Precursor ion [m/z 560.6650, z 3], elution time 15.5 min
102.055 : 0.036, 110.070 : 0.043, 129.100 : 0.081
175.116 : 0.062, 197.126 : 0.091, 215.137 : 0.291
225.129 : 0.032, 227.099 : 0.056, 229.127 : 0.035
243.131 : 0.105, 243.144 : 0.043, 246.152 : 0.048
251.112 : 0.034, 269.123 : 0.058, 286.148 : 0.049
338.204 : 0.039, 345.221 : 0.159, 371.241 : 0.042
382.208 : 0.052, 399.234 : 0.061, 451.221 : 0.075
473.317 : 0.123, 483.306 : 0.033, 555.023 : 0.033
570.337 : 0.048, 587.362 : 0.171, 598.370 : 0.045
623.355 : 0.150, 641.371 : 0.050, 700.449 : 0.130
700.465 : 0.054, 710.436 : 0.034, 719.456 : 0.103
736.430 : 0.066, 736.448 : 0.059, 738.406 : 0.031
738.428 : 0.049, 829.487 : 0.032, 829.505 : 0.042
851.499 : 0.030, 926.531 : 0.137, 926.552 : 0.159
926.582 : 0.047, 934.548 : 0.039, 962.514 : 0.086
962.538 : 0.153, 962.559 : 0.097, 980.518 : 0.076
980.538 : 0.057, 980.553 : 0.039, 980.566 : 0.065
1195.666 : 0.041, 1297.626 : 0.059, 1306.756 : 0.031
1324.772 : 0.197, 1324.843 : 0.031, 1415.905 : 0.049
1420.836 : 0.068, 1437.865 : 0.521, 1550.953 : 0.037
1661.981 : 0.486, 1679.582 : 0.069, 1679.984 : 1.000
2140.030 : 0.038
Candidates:
#1 ELIERIPELNKVAR, near certain
Modified residues: none | Elemental formula: C74H130N22O22 | Theoretical neutral mass: 1678.9730 Da | Mass error: +0.1 ppm | Explained intensity: 66% | Cleavages seen: 13 of 13 | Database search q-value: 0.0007 | Protein: Transferrin receptor protein 1 (TFRC, P02786) | Residues: 575-588 | Protein's organism: Homo sapiens | Precursor neutral mass: 1678.973 Da | Order taken from the database: none
Annotation:
| m/z | ion |
|---|---|
| 1679.984 | precursor |
| 1437.865 | y12 |
| 215.137 | a2 |
| 1324.772 | y11 |
| 587.362 | y5 |
| 345.221 | y3 |
| 926.552 | y8 |
| 962.538 | b8-H2O |
| 623.355 | b5-H2O |
| 700.449 | y6 |
| 473.317 | y4 |
| 243.131 | b2 |
| 719.456 | y12^2+ |
| 1420.836 | y12-NH3 |
| 736.430 | b6-H2O |
| 175.116 | y1 |
| 399.234 | internal IER |
| 980.538 | b8 |
| 227.099 | internal PE |
| 641.371 | b5 |
| 286.148 | internal ER |
| 246.152 | y2 |
| 570.337 | y5-NH3 |
| 598.370 | y10^2+ |
| 243.144 | internal NK |
| 338.204 | b3-H2O |
| 1550.953 | y13 |
| 102.055 | a1 |
| 229.127 | y2-NH3 |
| 710.436 | y12-H2O^2+ |
| 225.129 | b2-H2O |
| 829.487 | y7 |
| 1306.756 | y11-H2O |
| 851.499 | b7 |

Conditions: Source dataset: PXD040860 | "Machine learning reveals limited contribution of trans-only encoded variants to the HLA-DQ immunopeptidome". The sample analysed here came from Homo sapiens. Experimental condition: run type: fraction series; strain: IHW09060; material: HLA-homozygous B lymphoblastoid cells; medium: RPMI with 15% fetal bovine serum and sodium pyruvate; extract: HLA-DQ-bound peptides (SPVL3 antibody affinity eluate); fraction: RP-HPLC fraction 21. Measurement was carried out with no protease digestion. MS/MS acquired on TripleTOF 5600.